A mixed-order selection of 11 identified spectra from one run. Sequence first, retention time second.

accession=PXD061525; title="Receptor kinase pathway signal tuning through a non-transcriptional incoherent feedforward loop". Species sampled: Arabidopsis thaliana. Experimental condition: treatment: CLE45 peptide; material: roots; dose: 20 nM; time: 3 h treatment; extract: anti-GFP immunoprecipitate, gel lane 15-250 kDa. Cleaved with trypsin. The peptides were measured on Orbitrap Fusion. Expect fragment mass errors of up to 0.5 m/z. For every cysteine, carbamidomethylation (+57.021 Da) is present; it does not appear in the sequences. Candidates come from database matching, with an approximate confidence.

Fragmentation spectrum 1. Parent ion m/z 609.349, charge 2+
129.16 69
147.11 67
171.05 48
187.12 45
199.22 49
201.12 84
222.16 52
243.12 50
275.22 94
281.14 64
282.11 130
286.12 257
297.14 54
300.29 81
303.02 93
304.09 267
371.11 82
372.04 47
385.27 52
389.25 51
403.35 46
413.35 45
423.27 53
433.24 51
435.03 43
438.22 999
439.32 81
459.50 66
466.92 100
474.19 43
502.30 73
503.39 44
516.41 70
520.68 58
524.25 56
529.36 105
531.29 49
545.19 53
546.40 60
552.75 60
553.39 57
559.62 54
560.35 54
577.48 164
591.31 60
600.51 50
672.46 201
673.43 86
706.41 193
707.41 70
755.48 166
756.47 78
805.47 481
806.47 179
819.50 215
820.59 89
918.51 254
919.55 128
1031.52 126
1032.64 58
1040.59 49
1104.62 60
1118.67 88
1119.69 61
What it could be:
- LGDIM[+15.9949]GLLNKK [0.99]
Identified fragments: 147.11 y1, 275.22 y2, 389.25 y3, 502.30 y4, 672.46 y6, 819.50 y7, 466.92 y8^2, 1104.62 y10, 171.05 b2, 286.12 b3, 546.40 b5, 129.16 y1-18, 371.11 a4 or y3-18, 600.51 p-18^2, 673.43 y6 M+1, 820.59 y7 M+1
tR = 42.0 min

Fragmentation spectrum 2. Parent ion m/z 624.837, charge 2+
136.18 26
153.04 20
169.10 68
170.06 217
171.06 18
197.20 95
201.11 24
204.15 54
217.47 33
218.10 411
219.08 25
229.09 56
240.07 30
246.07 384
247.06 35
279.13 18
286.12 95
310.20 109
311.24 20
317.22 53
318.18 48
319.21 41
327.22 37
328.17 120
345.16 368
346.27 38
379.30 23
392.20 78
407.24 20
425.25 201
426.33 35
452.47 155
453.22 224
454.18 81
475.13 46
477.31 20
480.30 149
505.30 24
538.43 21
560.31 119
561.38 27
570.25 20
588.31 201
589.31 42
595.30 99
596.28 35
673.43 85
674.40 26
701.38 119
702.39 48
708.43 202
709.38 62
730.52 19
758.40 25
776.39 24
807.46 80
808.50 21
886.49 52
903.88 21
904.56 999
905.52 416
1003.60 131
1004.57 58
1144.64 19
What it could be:
- NMVPVLDYLGK [0.99]
Identified fragments: 204.15 y2, 480.30 y4, 595.30 y5, 708.43 y6, 807.46 y7, 904.56 y8, 453.22 y8^2, 1003.60 y9, 246.07 b2, 345.16 b3, 886.49 y8-18, 229.09 b2-17, 327.22 b3-18, 328.17 b3-17, 425.25 b4-17, 218.10 a2, 136.18 immonium Y, 426.33 b4-17 M+1, 596.28 y5 M+1, 709.38 y6 M+1, 808.50 y7 M+1, 905.52 y8 M+1, 1004.57 y9 M+1
tR = 51.3 min

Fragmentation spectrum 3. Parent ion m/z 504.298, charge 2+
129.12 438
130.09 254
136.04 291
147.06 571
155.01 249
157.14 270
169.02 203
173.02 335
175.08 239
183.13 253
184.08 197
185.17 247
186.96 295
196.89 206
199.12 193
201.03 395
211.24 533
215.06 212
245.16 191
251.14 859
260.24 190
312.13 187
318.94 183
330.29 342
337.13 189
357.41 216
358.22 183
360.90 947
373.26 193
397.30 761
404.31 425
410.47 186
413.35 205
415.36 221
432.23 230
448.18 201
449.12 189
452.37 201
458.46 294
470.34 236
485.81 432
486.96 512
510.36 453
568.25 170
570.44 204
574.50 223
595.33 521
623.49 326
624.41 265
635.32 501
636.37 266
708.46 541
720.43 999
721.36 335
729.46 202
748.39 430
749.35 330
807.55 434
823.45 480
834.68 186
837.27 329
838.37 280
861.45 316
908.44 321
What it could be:
- EASPIIHLK [0.99]
Identified fragments: 147.06 y1, 260.24 y2, 397.30 y3, 510.36 y4, 623.49 y5, 720.43 y6, 360.90 y6^2, 807.55 y7, 404.31 y7^2, 201.03 b2, 748.39 b7, 861.45 b8, 129.12 y1-18, 183.13 b2-18, 173.02 a2, 721.36 y6 M+1
tR = 35.6 min

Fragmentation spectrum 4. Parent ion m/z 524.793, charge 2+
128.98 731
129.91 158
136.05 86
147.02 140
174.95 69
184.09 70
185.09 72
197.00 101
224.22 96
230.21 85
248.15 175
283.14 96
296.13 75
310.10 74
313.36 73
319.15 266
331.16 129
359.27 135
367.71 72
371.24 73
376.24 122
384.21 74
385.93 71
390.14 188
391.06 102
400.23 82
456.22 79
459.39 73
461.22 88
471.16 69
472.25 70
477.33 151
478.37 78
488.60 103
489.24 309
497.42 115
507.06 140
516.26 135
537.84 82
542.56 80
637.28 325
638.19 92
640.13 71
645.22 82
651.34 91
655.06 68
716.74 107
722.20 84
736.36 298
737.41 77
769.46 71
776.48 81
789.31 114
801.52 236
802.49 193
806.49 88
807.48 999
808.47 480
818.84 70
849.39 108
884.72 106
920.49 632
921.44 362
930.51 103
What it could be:
- KLAVCSAATK [0.99]
Identified fragments: 147.02 y1, 248.15 y2, 319.15 y3, 390.14 y4, 477.33 y5, 637.28 y6, 736.36 y7, 807.48 y8, 920.49 y9, 313.36 b3, 801.52 b8, 128.98 y1-18, 459.39 y5-18, 789.31 y8-18, 224.22 b2-18, 296.13 b3-17, 384.21 a4, 230.21 y2-18 or y5-18^2, 638.19 y6 M+1, 737.41 y7 M+1, 808.47 y8 M+1, 921.44 y9 M+1
tR = 27.9 min

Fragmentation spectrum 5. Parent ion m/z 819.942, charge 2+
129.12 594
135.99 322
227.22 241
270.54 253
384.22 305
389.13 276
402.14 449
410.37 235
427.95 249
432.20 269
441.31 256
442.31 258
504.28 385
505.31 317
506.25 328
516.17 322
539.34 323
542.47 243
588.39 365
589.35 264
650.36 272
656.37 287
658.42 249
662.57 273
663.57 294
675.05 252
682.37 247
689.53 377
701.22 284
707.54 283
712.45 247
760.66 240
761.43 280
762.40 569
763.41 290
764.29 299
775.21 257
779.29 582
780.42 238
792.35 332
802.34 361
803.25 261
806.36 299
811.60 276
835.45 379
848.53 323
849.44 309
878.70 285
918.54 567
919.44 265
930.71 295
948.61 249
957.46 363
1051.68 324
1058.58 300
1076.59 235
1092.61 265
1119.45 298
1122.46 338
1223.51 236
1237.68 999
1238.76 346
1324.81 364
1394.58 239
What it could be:
- GEKSPEYFIGVTAIK [0.99]
Identified fragments: 432.20 y4, 588.39 y6, 848.53 y8, 506.25 y9^2, 1237.68 y11, 1324.81 y12, 402.14 b4, 129.12 y1-18, 384.22 b4-18, 135.99 immonium Y, 1238.76 y11 M+1
tR = 45.0 min

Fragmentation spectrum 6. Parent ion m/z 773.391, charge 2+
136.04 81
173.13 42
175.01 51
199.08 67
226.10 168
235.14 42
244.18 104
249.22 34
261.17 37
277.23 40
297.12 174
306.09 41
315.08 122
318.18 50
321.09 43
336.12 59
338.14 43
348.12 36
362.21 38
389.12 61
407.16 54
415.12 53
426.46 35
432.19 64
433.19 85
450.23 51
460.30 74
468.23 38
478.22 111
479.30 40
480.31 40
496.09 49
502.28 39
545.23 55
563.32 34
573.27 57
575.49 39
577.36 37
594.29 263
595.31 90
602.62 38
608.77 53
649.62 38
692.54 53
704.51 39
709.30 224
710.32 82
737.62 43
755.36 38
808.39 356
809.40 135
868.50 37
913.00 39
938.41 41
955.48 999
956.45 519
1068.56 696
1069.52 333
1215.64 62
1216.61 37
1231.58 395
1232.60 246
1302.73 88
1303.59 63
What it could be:
- AATAYIFVDNAAYR [0.99]
Identified fragments: 175.01 y1, 338.14 y2, 480.31 y4, 594.29 y5, 709.30 y6, 808.39 y7, 955.48 y8, 1068.56 y9, 1231.58 y10, 1302.73 y11, 244.18 b3, 315.08 b4, 478.22 b5, 321.09 y2-17, 577.36 y5-17, 938.41 y8-17, 226.10 b3-18, 297.12 b4-18, 460.30 b5-18, 573.27 b6-18, 450.23 a5, 563.32 a6, 136.04 immonium Y, 479.30 b5 M+1, 595.31 y5 M+1, 710.32 y6 M+1, 809.40 y7 M+1, 956.45 y8 M+1, 1069.52 y9 M+1, 1232.60 y10 M+1, 1303.59 y11 M+1
tR = 46.6 min

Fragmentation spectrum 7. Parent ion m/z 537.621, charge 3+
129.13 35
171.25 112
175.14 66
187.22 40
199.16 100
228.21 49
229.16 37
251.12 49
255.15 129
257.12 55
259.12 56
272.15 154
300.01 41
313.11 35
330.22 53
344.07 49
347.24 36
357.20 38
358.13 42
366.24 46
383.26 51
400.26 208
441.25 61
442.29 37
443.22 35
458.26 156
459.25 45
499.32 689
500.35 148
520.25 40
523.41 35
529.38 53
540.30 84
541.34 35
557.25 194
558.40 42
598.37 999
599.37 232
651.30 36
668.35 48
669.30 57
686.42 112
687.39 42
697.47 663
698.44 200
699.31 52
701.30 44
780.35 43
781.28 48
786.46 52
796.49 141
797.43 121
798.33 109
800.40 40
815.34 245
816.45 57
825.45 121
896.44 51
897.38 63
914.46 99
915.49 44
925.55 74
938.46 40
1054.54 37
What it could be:
- NSQQVEEVVVVQPR [0.99]
Identified fragments: 175.14 y1, 272.15 y2, 400.26 y3, 499.32 y4, 598.37 y5, 697.47 y6, 796.49 y7, 925.55 y8, 1054.54 y9, 330.22 b3, 458.26 b4, 557.25 b5, 686.42 b6, 815.34 b7, 914.46 b8, 255.15 y2-17, 383.26 y3-17, 313.11 b3-17, 441.25 b4-17, 540.30 b5-17, 668.35 b6-18, 669.30 b6-17, 896.44 b8-18, 897.38 b8-17, 459.25 b4 M+1, 500.35 y4 M+1, 541.34 b5-17 M+1, 558.40 b5 M+1, 599.37 y5 M+1, 687.39 b6 M+1, 698.44 y6 M+1, 816.45 b7 M+1, 915.49 b8 M+1
tR = 38.0 min

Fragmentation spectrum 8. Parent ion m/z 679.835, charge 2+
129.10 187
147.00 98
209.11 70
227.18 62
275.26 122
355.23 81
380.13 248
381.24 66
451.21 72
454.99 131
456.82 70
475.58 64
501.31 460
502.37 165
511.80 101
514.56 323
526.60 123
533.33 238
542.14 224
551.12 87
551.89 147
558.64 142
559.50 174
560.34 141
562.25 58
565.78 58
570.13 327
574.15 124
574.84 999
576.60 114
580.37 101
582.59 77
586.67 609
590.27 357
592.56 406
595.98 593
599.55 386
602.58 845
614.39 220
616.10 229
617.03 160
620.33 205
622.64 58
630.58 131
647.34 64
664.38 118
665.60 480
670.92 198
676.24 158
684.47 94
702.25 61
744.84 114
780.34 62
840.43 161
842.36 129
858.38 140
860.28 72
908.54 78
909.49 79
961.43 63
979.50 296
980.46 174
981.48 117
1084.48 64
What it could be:
- EIHAEYDPEKK [0.99]
Identified fragments: 147.00 y1, 275.26 y2, 501.31 y4, 616.10 y5, 908.54 y7, 454.99 y7^2, 979.50 y8, 380.13 b3, 451.21 b4, 580.37 b5, 858.38 b7, 1084.48 b9, 129.10 y1-18, 961.43 y8-18, 562.25 b5-18, 840.43 b7-18, 670.92 p-18^2, 381.24 b3 M+1, 502.37 y4 M+1, 980.46 y8 M+1
tR = 27.2 min

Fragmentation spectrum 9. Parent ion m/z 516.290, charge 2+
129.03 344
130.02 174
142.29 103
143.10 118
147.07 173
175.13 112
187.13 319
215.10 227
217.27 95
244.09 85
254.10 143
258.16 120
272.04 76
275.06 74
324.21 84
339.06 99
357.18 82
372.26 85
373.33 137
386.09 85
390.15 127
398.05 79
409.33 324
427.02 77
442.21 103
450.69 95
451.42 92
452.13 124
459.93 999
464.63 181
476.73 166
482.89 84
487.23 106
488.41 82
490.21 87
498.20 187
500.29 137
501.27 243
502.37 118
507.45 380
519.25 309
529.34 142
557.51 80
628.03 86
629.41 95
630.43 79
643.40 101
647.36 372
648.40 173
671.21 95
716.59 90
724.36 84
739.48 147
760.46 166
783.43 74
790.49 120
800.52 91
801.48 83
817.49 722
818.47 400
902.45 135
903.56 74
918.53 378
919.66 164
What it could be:
- LTGIKENEK [0.99]
Identified fragments: 147.07 y1, 390.15 y3, 519.25 y4, 647.36 y5, 324.21 y5^2, 760.46 y6, 817.49 y7, 409.33 y7^2, 918.53 y8, 459.93 y8^2, 215.10 b2, 272.04 b3, 129.03 y1-18, 258.16 y2-18, 372.26 y3-18, 501.27 y4-18, 254.10 b3-18, 739.48 b7-17, 187.13 a2, 244.09 a3, 507.45 p-18^2, 648.40 y5 M+1, 818.47 y7 M+1, 919.66 y8 M+1
tR = 26.6 min

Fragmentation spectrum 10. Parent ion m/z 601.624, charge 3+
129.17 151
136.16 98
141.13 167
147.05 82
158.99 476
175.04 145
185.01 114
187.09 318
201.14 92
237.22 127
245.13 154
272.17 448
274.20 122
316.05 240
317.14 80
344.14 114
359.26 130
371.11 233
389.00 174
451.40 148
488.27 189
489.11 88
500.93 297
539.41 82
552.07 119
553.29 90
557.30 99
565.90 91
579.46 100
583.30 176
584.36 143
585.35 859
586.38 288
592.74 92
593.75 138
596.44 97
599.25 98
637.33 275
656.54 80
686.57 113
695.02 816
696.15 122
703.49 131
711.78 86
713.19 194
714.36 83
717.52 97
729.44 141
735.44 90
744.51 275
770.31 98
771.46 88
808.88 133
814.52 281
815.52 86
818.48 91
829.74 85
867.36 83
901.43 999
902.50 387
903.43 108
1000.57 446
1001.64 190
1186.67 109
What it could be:
- ADEVDSWVSTKPSEPR [0.99]
Identified fragments: 175.04 y1, 272.17 y2, 201.14 y3^2, 488.27 y4, 585.35 y5, 814.52 y7, 901.43 y8, 451.40 y8^2, 1000.57 y9, 500.93 y9^2, 1186.67 y10, 593.75 y10^2, 637.33 y11^2, 695.02 y12^2, 744.51 y13^2, 808.88 y14^2, 187.09 b2, 316.05 b3, 599.25 b6-18, 158.99 immonium W, 586.38 y5 M+1, 815.52 y7 M+1, 1001.64 y9 M+1
tR = 36.1 min

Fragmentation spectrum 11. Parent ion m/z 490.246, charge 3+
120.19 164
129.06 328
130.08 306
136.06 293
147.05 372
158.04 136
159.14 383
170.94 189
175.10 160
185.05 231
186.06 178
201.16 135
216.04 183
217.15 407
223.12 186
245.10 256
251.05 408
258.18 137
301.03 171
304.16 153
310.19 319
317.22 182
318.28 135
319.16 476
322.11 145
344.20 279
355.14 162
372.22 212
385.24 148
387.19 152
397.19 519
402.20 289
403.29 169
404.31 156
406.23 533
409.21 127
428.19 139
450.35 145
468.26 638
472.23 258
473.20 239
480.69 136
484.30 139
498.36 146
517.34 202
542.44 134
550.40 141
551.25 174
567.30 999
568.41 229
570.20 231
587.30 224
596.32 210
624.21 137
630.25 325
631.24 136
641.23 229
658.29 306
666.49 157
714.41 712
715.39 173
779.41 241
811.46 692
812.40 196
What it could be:
- TNWANAPFVASYK [0.99]
Identified fragments: 147.05 y1, 310.19 y2, 397.19 y3, 468.26 y4, 567.30 y5, 714.41 y6, 811.46 y7, 406.23 y7^2, 216.04 b2, 402.20 b3, 587.30 b5, 658.29 b6, 129.06 y1-18, 570.20 b5-17, 484.30 p-18^3, 120.19 immonium F, 136.06 immonium Y, 159.14 immonium W, 568.41 y5 M+1, 715.39 y6 M+1, 812.40 y7 M+1
tR = 46.3 min